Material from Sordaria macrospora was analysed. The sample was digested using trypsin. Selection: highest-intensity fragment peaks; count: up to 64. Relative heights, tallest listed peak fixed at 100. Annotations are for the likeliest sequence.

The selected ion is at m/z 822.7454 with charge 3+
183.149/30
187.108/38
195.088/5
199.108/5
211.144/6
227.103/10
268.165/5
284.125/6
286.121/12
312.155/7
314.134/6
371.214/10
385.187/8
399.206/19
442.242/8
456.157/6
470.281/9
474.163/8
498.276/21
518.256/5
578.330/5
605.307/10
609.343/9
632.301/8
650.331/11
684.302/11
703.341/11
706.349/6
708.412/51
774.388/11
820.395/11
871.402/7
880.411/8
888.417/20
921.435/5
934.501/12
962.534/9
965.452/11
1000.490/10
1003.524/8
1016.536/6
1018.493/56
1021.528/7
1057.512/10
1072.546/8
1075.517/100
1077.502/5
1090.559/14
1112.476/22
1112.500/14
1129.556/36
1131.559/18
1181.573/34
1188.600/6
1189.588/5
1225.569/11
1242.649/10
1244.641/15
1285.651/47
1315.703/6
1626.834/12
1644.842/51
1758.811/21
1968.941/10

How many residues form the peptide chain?
Its length is 23 residues.

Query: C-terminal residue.
Lysine, written K.

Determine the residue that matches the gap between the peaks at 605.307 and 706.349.
Spacing 101.042 -> threonine (T), residue mass 101.048.

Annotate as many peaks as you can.
y4 442.242
y5 605.307
y6 706.349
y7 820.395
y8 921.435
y9 1018.493
y10 1075.517
y11 1188.600
y12 1285.651
y16 1758.811
y18 1968.941
b4 385.187
b5 498.276
b7 708.412
b9 934.501
b10 1021.528
b11 1181.573
y9-H2O 1000.490
y10-H2O 1057.512
y16-NH3^2 871.402
b10-H2O 1003.524
a5 470.281
internal IP-CO 183.149
internal GH 195.088
internal PT 199.108
internal IP 211.144
internal PE 227.103
internal PIG 268.165
internal PGM 286.121
internal PES 314.134
internal PGMI 399.206
internal PESC[+57.0215] 474.163
internal PGMIPI 609.343
internal PIPESC[+57.0215] 684.302

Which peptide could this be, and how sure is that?
VPGMIPIPESC[+57.0215]PIGPTNTYGHTK, secure, 99%